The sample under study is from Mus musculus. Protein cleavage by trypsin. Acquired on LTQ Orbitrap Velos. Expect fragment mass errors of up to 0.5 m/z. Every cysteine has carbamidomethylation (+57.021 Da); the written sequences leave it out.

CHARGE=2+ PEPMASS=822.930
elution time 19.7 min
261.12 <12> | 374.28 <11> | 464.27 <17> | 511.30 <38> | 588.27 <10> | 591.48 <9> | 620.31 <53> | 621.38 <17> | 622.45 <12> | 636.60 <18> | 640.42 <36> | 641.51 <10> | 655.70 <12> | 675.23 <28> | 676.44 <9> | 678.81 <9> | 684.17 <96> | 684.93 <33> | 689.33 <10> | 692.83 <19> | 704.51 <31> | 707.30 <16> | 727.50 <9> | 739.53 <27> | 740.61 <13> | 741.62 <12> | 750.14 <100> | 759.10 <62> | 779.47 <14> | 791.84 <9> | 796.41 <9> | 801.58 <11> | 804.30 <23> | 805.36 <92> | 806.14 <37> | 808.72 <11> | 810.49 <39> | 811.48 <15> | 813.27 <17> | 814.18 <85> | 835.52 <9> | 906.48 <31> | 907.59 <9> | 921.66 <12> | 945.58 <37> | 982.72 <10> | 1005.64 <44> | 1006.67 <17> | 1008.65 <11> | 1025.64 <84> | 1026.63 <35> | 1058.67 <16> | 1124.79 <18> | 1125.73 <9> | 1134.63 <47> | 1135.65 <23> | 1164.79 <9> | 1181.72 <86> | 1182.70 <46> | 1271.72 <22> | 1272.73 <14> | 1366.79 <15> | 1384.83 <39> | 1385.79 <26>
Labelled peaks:
y13++	684.17
y11+	1181.72
prec-H2O++	814.18
y9+	1025.64
b6+	620.31
b11+	1134.63
y11+ isotope	1182.70
b10+	1005.64
y7+	810.49
b13+	1384.83
y4+	511.30
y5+	640.42
y9+ isotope	1026.63
b9+	906.48
y6+	739.53
b13+ isotope	1385.79
b11+ isotope	1135.65
b12+	1271.72
b12++	636.60
y10+	1124.79
b10+ isotope	1006.67
b6+ isotope	621.38
b4+	464.27
b7+	707.30
y13+ or b13-H2O+	1366.79
y7+ isotope	811.48
b12+ isotope	1272.73
y6+ isotope	740.61
b2-H2O+ or y2+	261.12
y12++	655.70
y3+	374.28
y5+ isotope	641.51
b7-H2O+	689.33
b9+ isotope	907.59
b8+	835.52
y11++	591.48
y10+ isotope	1125.73
Hits:
1) FMGKGVSQAVEHINK: 0.99
PTMs: none
Molecular formula: C72H117N21O21S
Theoretical neutral mass: 1643.8454 Da
Share of listed intensity explained: 63%
Order not shown by the fragments: F1-M2, N14-K15